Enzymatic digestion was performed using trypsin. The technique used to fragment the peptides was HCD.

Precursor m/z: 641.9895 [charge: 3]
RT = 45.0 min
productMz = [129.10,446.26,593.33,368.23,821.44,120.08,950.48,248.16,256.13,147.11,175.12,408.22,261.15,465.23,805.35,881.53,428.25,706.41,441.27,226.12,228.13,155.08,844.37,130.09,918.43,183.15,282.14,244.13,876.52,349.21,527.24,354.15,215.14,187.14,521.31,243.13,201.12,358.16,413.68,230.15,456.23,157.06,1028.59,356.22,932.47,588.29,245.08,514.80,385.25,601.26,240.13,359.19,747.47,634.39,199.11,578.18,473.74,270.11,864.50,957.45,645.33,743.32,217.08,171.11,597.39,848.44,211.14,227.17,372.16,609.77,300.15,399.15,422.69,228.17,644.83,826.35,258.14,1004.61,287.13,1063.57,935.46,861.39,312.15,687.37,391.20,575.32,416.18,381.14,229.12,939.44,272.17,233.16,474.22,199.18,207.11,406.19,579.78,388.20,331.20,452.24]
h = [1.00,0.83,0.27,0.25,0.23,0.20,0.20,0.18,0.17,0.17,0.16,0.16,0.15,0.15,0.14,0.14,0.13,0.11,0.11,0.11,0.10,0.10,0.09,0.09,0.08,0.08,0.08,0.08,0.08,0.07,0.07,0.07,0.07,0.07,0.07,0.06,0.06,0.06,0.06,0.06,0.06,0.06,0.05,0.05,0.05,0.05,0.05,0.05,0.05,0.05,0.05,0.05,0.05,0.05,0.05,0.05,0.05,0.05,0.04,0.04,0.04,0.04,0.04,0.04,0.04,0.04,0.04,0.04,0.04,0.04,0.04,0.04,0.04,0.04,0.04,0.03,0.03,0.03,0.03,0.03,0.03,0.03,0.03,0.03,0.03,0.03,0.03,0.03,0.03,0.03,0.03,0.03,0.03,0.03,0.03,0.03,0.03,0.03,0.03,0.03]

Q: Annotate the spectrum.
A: y1 147.11, y2 248.16, y3 349.21, y4 446.26, y5 593.33, y6 706.41, y7 821.44, y8 950.48, y9 1063.57, b2 287.13, b3 416.18, b7 861.39, b10^2 609.77, y1-H2O 129.10, y1-NH3 130.09, y2-H2O 230.15, y3-H2O 331.20, y4-H2O 428.25, y5-H2O 575.32, y8-H2O 932.47, b2-NH3 270.11, b3-NH3 399.15, b4-NH3 527.24, b6-NH3 743.32, b6-NH3^2 372.16, b7-NH3 844.37, b7-NH3^2 422.69, b8-NH3 957.45, b10-NH3^2 601.26, PTT-H2O internal 282.14, PTT internal 300.15, LED internal 358.16, EKT internal 359.19, DEKT internal 474.22, imm. F 120.08

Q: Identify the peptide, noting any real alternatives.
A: (carb)-KDEKTDTLEDLFPTTK
Match probability: 99%

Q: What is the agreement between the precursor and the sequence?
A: Calc. m/z 641.9897, error -0.3 ppm.

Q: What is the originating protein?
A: X-ray repair cross-complementing protein 5 (XRCC5, P13010), residues 466 to 481.